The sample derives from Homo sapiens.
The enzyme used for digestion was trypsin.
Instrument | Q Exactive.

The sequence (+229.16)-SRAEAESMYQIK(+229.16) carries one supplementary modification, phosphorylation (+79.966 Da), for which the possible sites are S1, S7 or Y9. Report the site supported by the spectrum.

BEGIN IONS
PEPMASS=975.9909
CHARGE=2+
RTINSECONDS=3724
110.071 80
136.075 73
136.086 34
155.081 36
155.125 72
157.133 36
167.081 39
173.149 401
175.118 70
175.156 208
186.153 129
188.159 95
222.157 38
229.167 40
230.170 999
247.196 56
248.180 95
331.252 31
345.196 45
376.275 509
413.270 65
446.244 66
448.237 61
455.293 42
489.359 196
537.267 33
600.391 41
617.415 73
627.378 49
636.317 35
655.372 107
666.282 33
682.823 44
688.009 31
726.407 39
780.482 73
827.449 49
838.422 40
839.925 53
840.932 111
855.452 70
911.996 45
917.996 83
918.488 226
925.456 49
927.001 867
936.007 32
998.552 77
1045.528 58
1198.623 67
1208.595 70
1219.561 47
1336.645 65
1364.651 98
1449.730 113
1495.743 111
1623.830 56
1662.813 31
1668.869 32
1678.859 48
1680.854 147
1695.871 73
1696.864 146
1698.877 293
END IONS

With the modification at S1, the peptide reads (+229.16)-S(+79.97)RAEAESMYQIK(+229.16). What is seen for y6 at 998.552 and y8 at 1198.623 fits S1 and does not fit S7. Modification at S1 explains y4 at 780.482, y6 at 998.552 and y8 at 1198.623; modification at Y9 does not.

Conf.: secure, 99%
Ion assignments:
136.075,Y immonium
230.170,cleaved tag
376.275,y1
455.293,b2-H3PO4
489.359,y2
537.267,b8-H3PO4(2+)
600.391,y3-NH3
617.415,y3
655.372,b4-H3PO4
682.823,b10-H3PO4(2+)
726.407,b5-H3PO4
780.482,y4
855.452,b6-H3PO4
927.001,parent-H3PO4(2+)
998.552,y6
1198.623,y8
1364.651,b10-H3PO4